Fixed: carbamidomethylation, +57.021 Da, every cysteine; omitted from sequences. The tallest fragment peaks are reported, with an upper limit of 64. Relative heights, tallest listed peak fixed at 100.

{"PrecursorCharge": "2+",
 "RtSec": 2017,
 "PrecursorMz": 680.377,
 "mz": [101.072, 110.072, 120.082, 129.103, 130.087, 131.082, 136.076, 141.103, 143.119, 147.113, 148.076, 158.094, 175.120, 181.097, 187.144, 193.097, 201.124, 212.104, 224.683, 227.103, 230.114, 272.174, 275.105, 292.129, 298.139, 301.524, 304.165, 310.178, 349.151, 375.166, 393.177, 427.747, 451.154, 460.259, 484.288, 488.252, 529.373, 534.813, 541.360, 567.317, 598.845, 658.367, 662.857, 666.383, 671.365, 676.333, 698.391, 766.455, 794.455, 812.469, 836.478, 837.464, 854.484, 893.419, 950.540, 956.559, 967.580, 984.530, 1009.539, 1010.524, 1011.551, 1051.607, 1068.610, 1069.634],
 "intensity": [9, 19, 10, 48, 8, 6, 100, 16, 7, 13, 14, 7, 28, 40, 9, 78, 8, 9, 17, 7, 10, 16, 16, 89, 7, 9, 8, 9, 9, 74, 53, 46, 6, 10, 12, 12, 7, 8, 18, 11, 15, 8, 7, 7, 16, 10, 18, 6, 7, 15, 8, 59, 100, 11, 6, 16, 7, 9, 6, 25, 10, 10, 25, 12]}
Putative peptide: YQTIPSELRPR [0.99]
Mods: none
Molecular formula: C60H98N18O18
Matched intensity: 58%
Cleavages seen: 7 of 10
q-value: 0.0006
Protein's organism: Streptomyces peucetius
Neutral mass: 1358.739 Da
Residues whose order the peaks leave open: P5-E7, L8-R9
Fragment ions: 101.072 -> imm. Q, 136.076 -> imm. Y, 158.094 -> y1-NH3, 175.120 -> y1, 212.104 -> int(QT-H2O), 230.114 -> int(QT), 272.174 -> y2, 275.105 -> b2-NH3, 292.129 -> b2, 375.166 -> b3-H2O, 393.177 -> b3, 427.747 -> y7²⁺, 484.288 -> y8²⁺, 488.252 -> b4-H2O, 534.813 -> y9²⁺, 541.360 -> y4, 598.845 -> y10²⁺, 671.365 -> p-H2O²⁺, 836.478 -> y7-H2O, 837.464 -> y7-NH3, 854.484 -> y7, 950.540 -> y8-NH3, 967.580 -> y8, 1051.607 -> y9-NH3, 1068.610 -> y9

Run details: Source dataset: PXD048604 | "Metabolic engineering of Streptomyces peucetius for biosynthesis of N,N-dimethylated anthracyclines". Sample origin: Streptomyces peucetius subsp. caesius. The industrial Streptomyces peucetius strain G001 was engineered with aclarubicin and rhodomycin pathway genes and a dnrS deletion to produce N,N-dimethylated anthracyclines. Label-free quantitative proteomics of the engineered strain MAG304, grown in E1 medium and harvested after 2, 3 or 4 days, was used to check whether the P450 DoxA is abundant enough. Digestion enzyme: trypsin. Instrument used: Q Exactive HF. Fragmentation used: HCD.